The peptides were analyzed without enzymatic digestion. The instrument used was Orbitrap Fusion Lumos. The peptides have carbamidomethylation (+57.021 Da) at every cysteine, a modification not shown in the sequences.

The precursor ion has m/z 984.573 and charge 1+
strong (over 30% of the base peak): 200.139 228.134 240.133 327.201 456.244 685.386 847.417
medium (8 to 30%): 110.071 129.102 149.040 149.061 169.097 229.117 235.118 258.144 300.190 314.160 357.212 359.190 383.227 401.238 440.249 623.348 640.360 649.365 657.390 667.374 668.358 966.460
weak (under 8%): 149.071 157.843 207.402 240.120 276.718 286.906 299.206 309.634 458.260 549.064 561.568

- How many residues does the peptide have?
  9 residues in total.

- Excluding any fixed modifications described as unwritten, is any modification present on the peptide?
  No, there is none to report.

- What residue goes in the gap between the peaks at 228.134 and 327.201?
  Measured gap 99.067 versus residue mass 99.068: a match to valine (V).

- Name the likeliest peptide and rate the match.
  NLVEKTPAL
ID confidence: confident, 98%
Alternative assignments: -

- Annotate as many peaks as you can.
  y3 300.190 | y4 401.238 | b2 228.134 | b3 327.201 | b4 456.244 | b6 685.386 | y4-H2O 383.227 | y6-H2O 640.360 | b6-H2O 667.374 | b6-NH3 668.358 | a2 200.139 | a3 299.206 | a6 657.390 | int. PA 169.097 | int. VE 229.117 | int. EK-H2O 240.133 | int. EK 258.144 | int. VEK 357.212 | int. EKT 359.190 | int. VEKT 458.260

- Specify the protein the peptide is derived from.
  ATP synthase subunit g 2, mitochondrial (ATP5MGL, Q7Z4Y8, Homo sapiens), residues 7 to 15 (other genes whose proteins hold it: 1).

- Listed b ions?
  b2, b3, b4 and b6.

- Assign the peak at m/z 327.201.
  The peak at m/z 327.201 comes from b3, that is, the first 3 residues (NLV), charge 1+.